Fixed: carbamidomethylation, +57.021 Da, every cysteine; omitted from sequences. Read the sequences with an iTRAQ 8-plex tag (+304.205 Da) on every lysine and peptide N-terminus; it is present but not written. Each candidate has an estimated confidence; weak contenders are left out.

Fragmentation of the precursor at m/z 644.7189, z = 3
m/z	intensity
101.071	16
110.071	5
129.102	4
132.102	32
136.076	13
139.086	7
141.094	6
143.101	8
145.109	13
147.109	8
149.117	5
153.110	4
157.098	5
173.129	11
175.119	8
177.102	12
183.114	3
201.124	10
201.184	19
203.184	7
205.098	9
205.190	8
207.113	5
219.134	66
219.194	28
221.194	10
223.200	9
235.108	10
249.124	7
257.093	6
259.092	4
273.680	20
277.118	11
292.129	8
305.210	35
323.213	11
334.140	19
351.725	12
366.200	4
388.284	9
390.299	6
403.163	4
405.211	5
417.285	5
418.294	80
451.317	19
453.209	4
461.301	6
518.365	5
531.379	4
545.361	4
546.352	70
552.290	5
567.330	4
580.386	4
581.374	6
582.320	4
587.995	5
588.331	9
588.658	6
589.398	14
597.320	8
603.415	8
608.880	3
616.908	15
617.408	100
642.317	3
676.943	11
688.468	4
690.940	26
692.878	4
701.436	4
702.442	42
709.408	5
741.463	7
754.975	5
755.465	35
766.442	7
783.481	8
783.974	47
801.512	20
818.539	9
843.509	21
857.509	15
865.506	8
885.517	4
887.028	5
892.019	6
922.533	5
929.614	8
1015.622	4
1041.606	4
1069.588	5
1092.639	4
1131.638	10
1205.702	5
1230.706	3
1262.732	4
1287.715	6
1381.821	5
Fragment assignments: 617.41 -> b6++ | 418.29 -> b1 | 546.35 -> b2 | 219.13 -> y2 | 783.97 -> b9++ | 702.44 -> b4 | 755.47 -> b8++ | 305.21 -> whole tag | 132.10 -> y1 | 690.94 -> b7++ | 801.51 -> b5 | 334.14 -> internal-FEG | 101.07 -> immonium Q | 857.51 -> b10++ | 589.40 -> internal-GVK | 177.10 -> internal-GF-CO | 277.12 -> internal-FE | 1131.64 -> y7 | 235.11 -> internal-FS | 201.12 -> y2-H2O | 205.10 -> internal-GF | 292.13 -> internal-GFS | 766.44 -> internal-KFEG | 249.12 -> internal-FE-CO | 390.30 -> a1 | 1287.72 -> y9 | 892.02 -> b11-H2O++ | 157.10 -> internal-VG | 207.11 -> internal-FS-CO | 405.21 -> y4-H2O | 518.37 -> a2 | 129.10 -> internal-VG-CO | 688.47 -> internal-VGVK | 366.20 -> y3 | 1230.71 -> y8
Leading candidate: IQVGVKFEGFSL 0.99
Formula: C77[13C]14H146N20[15N]2O23 | Calculated monoisotopic mass: 1931.1342 Da | Precursor mass error: +0.4 ppm | Explained intensity: 60% | Cleavages seen: 11 of 11 | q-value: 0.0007 | Protein: Succinate--CoA ligase [ADP-forming] subunit beta, mitochondrial (PHATRDRAFT_26921, B7FXA2) | Location: 432-443 | Observed mass: 1931.135 Da | Order not fixed by the main ion series: none

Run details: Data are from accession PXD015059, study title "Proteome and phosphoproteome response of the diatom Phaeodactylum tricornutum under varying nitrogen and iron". organism=Phaeodactylum tricornutum. Experimental condition: material: cells. Proteolysis: trypsin. What were the spectra measured on? LTQ Orbitrap Velos.